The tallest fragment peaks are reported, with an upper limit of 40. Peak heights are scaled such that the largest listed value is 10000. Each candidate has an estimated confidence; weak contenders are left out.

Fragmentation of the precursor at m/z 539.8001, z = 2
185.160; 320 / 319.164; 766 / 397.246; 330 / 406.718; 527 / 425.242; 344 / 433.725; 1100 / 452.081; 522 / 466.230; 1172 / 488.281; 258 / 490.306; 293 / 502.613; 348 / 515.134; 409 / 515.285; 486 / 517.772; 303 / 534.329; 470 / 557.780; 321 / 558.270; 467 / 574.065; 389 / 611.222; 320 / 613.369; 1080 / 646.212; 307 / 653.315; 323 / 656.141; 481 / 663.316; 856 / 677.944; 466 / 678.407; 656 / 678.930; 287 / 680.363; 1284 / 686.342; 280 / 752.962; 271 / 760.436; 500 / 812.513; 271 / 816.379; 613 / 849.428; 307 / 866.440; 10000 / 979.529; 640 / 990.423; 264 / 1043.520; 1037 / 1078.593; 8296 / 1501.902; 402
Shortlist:
* VLWK[hydroxyisobutyryl]FDGK | 90%
Elemental formula: C53H79N11O13 | Calculated monoisotopic mass: 1077.5859 Da | Precursor error: -0.2 ppm | Matched intensity: 69% | Measured neutral mass: 1077.586 Da | Residues the ladder does not order: D6-K8
Assignments: 319.164 -> y(3), 466.230 -> y(4), 680.363 -> y(5), 866.440 -> y(6), 433.725 -> y(6)(2+), 979.529 -> y(7), 613.369 -> b(4), 760.436 -> b(5), 849.428 -> y(6)-NH3, 1078.593 -> precursor, 663.316 -> internal WK[hydroxyisobutyryl]FD

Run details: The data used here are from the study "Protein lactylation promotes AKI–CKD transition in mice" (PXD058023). Organism: Mus musculus. The sample: material: kidney. Digestion: trypsin. MS instrument: timsTOF Pro. Processing: isotope clusters collapsed and converted to charge 1; other peaks left as measured.